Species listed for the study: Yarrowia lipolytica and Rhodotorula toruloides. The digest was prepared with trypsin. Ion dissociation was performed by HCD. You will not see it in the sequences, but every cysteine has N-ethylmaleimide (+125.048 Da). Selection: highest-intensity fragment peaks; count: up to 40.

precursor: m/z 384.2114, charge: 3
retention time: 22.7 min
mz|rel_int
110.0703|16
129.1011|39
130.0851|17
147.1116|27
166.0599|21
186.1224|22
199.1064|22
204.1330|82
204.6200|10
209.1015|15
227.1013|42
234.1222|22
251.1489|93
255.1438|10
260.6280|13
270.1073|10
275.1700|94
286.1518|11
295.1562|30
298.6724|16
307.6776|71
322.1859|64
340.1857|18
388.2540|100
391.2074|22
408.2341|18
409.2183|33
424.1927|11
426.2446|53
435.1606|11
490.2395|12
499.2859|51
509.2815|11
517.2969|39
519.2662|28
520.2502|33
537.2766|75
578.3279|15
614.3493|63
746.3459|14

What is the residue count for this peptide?
The peptide has 11 residues.

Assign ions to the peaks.
imm. H 110.0703, y1-H2O+ 129.1011, y1-NH3+ 130.0851, y1+ 147.1116, y2-H2O+ 186.1224, internal-PE-CO 199.1064, y2+ 204.1330, internal-HA 209.1015, internal-PE 227.1013, b2+ 251.1489, b5-NH3++ 260.6280, y3+ 275.1700, y6-H2O++ 298.6724, y6++ 307.6776, b3+ 322.1859, internal-PEL 340.1857, y4+ 388.2540, b4-H2O+ 391.2074, b4+ 409.2183, internal-HASQ 424.1927, y5-H2O+ 499.2859, a5+ 509.2815, y5+ 517.2969, y10++ 519.2662, b5-NH3+ 520.2502, b5+ 537.2766, y6+ 614.3493, b7-NH3+ 746.3459

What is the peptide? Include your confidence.
IHASQPELAGK [99%]